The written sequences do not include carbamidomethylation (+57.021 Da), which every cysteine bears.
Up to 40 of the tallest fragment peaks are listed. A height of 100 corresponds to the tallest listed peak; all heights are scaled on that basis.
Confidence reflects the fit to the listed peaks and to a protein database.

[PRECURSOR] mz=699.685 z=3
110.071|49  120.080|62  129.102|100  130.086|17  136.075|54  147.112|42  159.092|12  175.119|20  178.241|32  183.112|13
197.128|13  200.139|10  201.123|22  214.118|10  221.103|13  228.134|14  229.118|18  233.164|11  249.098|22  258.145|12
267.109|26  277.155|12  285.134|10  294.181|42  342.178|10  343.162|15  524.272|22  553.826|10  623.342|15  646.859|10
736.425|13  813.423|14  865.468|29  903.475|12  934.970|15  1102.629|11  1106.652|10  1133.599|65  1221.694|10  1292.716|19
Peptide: LDNEM[+15.9949]SVADLKELVTEFK
Confidence in the match: 99%
Modifications: oxidation on M5; Monoisotopic mass: 2096.0347 Da; Intensity explained: 55%; Measured neutral mass: 2096.033 Da
Ion assignments: y1 = 147.11, y2 = 294.18, y4 = 524.27, y5 = 623.34, y6 = 736.43, y7 = 865.47, y9 = 1106.65, y9^2 = 553.83, y11 = 1292.72, y11^2 = 646.86, y14^2 = 813.42, y16^2 = 934.97, b2 = 229.12, b3 = 343.16, y1-H2O = 129.10, y1-NH3 = 130.09, y2-NH3 = 277.16, a2 = 201.12, int KE = 258.15, immonium F = 120.08

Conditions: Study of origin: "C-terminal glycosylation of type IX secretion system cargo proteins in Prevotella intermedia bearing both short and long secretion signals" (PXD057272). Sampled organism(s): Prevotella intermedia ATCC 25611 = DSM 20706. Sample conditions: strain: ATCC 25611; medium: brain-heart infusion and tryptic soy broth with hemin, vitamin K and cysteine; time: 24 h growth. Digestion enzyme: trypsin. Instrument: Orbitrap Fusion Lumos.